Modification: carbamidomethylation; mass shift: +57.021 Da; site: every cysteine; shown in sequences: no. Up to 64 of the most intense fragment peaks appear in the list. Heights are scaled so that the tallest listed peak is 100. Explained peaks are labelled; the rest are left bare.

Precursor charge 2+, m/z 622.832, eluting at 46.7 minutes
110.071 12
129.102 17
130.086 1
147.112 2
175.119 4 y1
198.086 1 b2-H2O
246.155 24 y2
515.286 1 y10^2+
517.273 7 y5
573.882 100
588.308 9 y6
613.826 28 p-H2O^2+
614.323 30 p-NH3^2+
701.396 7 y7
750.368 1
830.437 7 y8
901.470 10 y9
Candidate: QSKAELAGVDAR (very strong, 99%)
Modifications: none
Intensity explained: 49%
Bond coverage: 8 of 11
Protein's organism: Pseudomonas putida
Observed mass: 1243.649 Da

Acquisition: Sample species: Pseudomonas putida KT2440. Recorded for this sample: strain: PaW85 (KT2440 isogenic); material: whole cells; genotype: rluA deletion; medium: M9 glucose + casamino acids; time: mid-log phase. Proteolysis: trypsin. Measurements were performed with LTQ Orbitrap XL as the instrument.